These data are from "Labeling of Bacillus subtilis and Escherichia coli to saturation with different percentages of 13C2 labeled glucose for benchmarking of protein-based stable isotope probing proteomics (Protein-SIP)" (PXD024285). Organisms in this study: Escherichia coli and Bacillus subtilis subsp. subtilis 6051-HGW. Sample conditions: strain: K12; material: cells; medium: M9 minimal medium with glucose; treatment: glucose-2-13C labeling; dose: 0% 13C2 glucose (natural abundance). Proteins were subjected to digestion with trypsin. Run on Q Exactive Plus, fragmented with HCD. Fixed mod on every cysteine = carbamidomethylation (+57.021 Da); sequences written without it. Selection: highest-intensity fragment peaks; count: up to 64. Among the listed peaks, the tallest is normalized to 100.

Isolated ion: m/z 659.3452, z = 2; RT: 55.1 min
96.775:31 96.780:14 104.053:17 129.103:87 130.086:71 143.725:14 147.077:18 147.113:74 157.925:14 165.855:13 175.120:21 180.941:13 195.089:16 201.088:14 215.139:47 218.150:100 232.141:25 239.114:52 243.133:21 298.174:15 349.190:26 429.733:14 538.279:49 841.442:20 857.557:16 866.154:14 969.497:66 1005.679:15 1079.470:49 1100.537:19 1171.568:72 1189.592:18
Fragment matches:
104.05 → imm M
129.10 → y1-H2O
130.09 → y1-NH3
147.11 → y1
201.09 → int(EA)
215.14 → a2
218.15 → y2
243.13 → b2
349.19 → y3
538.28 → y9++
841.44 → b7
969.50 → b8
1100.54 → b9
1171.57 → b10
Possible identities:
#1 LEALREEQMAK [almost certain, 99%]
Modified residues: none | Molecular formula: C55H96N16O19S | Calculated monoisotopic mass: 1316.6758 Da | Mass error: +0.0 ppm | Share of listed intensity explained: 65% | Protein: Glutamate--tRNA ligase (gltX, Q8XBN2) | Residues: 105-115 | Residues the ladder does not order: L1-E2, A3-E7